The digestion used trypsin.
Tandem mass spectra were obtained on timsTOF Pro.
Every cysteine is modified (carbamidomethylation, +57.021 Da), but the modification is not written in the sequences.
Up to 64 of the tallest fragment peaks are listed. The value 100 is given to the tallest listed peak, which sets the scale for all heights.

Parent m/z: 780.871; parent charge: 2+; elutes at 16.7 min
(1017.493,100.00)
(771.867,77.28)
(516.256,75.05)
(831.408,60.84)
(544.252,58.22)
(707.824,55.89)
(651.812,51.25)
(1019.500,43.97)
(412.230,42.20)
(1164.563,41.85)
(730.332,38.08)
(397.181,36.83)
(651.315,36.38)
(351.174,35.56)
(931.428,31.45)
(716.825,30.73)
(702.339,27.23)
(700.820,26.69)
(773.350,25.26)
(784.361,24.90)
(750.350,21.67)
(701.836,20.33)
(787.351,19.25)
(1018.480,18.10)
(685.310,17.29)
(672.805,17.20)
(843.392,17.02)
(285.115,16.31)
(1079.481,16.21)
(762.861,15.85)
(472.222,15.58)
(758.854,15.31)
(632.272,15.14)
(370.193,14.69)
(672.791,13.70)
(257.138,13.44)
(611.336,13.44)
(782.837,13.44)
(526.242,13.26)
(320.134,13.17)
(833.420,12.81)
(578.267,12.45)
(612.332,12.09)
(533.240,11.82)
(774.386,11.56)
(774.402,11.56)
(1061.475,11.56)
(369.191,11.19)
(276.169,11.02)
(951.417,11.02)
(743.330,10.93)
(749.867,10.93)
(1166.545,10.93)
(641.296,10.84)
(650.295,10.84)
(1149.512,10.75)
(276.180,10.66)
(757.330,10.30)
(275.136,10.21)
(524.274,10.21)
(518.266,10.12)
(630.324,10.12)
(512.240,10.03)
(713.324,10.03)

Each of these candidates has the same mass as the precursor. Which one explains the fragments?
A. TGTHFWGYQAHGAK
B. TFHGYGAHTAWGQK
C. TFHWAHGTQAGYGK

TGTHFWGYQAHGAK, labeled A. The counts of b and y ions that match are 14 for A, 2 for B and 1 for C.

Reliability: 99%
Annotated peaks: 369.19 (a4), 397.18 (b4), 412.23 (y4), 516.26 (a5), 526.24 (b5-H2O), 544.25 (b5), 611.34 (y6), 651.32 (y11++), 651.81 (y11++ isotope), 701.84 (y12++), 702.34 (a6), 707.82 (b13++), 730.33 (b6), 771.87 (precursor-H2O++), 774.39 (y7), 787.35 (b7), 831.41 (y8), 1017.49 (y9), 1149.51 (b10), 1164.56 (y10)